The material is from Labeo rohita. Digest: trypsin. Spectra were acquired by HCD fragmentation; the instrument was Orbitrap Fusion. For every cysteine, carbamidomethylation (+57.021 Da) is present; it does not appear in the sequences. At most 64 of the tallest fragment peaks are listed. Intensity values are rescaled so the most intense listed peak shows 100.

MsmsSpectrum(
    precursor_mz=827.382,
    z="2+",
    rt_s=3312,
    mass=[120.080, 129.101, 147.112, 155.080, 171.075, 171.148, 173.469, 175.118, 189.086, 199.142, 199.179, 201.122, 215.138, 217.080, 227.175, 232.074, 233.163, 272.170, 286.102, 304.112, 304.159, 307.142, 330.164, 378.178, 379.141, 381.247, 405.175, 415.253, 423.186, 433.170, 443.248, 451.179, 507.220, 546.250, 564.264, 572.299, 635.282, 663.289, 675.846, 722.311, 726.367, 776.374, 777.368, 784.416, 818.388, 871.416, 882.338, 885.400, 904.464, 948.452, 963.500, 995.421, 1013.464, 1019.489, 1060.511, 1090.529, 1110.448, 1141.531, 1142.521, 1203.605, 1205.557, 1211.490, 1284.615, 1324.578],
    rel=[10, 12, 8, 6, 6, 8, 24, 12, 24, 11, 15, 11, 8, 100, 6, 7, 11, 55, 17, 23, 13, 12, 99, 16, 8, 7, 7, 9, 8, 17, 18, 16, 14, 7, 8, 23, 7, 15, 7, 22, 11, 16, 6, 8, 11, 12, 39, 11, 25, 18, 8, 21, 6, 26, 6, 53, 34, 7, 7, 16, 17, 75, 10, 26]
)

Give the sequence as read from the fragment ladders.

The precursor at m/z 827.382, charge 2+, has a neutral mass of 1652.749 Da.

y series, C-terminal end first, starting from the mass of water plus a proton (19.018):
y1 147.112: +128.094 = K
y2 307.142: +160.030 = C(+57.02)
y3 378.178: +71.036 = A
y4 507.220: +129.042 = E
y5 635.282: +128.062 = Q
y6 722.311: +87.029 = S
y7 882.338: +160.027 = C(+57.02)
y8 995.421: +113.083 = L/I
y9 1110.448: +115.027 = D
y10 1211.490: +101.042 = T
y11 1324.578: +113.088 = L/I
Taking the last y ion from MH+ leaves 329.18 = an open gap

Beginning at a proton (1.007), read the b ions from the N-terminus:
b2 217.080: +216.073 = a gap consistent with D + T, or E + S
b3 330.164: +113.084 = L/I
b4 443.248: +113.084 = L/I

These singly charged ions give only part of the sequence: (216.073 Da)LLTDLCSQEACK. L is written for L/I.

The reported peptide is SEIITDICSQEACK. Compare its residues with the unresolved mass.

SE weighs 216.075, for the gap of 216.073.
The peptide's calculated mass is 1652.739 Da.

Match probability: 0.90
Ions assigned: 147.112 = y1; 307.142 = y2; 378.178 = y3; 507.220 = y4; 635.282 = y5; 722.311 = y6; 882.338 = y7; 995.421 = y8; 1110.448 = y9; 1211.490 = y10; 1324.578 = y11; 217.080 = b2; 330.164 = b3; 443.248 = b4; 129.101 = y1-H2O; 189.086 = a2; 415.253 = a4; 199.179 = int. II-CO; 215.138 = int. IT; 227.175 = int. II; 232.074 = int. AC